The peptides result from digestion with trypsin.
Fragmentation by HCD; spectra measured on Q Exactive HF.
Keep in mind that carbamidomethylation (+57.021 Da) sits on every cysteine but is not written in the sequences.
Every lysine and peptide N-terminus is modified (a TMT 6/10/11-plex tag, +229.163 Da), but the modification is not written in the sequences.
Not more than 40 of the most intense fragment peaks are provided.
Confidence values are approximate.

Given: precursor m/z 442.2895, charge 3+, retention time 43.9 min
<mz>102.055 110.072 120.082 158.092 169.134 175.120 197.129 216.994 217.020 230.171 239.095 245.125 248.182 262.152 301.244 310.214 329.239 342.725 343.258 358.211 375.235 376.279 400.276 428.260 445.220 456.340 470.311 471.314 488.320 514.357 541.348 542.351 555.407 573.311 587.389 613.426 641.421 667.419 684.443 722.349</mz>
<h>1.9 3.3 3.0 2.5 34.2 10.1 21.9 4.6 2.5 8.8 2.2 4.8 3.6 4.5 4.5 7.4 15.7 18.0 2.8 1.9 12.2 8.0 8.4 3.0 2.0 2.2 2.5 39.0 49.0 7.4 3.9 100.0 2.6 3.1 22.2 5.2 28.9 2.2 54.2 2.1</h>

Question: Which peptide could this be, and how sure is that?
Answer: VAAAVPVIISR [very high]

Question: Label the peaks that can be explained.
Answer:
mz,ion
542.35,b(4)
684.44,y(6)
488.32,y(4)
471.31,b(3)
169.13,internal VP-CO
641.42,b(5)
587.39,y(5)
197.13,internal VP
342.73,y(6)++
329.24,b(1)
375.24,y(3)
175.12,y(1)
230.17,tag ion
400.28,b(2)
514.36,a(4)
310.21,internal PVI
613.43,a(5)
245.13,y(2)-NH3
262.15,y(2)
301.24,a(1)
158.09,y(1)-NH3
470.31,y(4)-H2O
667.42,y(6)-NH3
358.21,y(3)-NH3

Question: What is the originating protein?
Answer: Dr1-associated corepressor (Drap1, A0JPP1), residues 30 to 40.

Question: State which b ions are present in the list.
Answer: b1, b2, b3, b4 and b5.

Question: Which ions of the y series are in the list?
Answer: y1, y2, y3, y4, y5 and y6.

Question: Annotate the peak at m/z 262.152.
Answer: The peak at m/z 262.152 is the ion y(2), which here means the last 2 residues (SR), charge 1+.